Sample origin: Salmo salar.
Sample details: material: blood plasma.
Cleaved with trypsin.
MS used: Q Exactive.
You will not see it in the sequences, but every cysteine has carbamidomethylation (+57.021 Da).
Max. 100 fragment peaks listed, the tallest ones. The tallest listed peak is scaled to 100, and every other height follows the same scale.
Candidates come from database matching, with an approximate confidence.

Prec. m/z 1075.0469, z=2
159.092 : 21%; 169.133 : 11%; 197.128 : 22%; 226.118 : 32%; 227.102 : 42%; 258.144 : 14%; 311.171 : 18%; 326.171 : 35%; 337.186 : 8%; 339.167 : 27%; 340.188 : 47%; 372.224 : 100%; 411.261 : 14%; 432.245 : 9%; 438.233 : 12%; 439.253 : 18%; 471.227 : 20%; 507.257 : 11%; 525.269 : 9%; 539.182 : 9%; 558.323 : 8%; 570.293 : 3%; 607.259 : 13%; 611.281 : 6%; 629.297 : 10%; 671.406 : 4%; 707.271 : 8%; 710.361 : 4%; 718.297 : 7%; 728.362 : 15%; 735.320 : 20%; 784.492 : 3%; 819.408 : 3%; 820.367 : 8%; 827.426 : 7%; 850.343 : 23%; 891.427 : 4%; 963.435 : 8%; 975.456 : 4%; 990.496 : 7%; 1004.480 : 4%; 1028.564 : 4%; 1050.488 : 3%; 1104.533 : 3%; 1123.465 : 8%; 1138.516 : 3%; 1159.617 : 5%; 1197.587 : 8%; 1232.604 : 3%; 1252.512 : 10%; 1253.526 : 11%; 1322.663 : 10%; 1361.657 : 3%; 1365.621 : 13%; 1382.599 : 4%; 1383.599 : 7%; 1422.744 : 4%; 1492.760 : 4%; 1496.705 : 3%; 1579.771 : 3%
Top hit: VPEIMSAVYMEDILSVPQK - 0.99
Modifications: none | Precursor error: -2.5 ppm | Share of listed intensity explained: 50% | Bonds covered: 13 of 18 | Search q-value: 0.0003 | Protein match: Apolipoprotein B-100 (LOC106571178, A0A1S3M854) | Species: Salmo salar | Residues the ladder does not order: V1-P2, E11-D12, S15-V16, P17-K19
Peaks accounted for: {"y3": 372.22, "y5": 558.32, "y6": 671.41, "y7": 784.49, "y9": 1028.56, "y11": 1322.66, "y13": 1492.76, "b2": 197.13, "b3": 326.17, "b4": 439.25, "b5": 570.29, "b7": 728.36, "b8": 827.43, "b9": 990.50, "b12": 1365.62, "y2-NH3": 258.14, "b7-H2O": 710.36, "a2": 169.13, "a4": 411.26, "int(PEI)": 340.19, "int(PEIM)": 471.23, "int(YMED)": 539.18, "int(PEIMSA)": 629.30}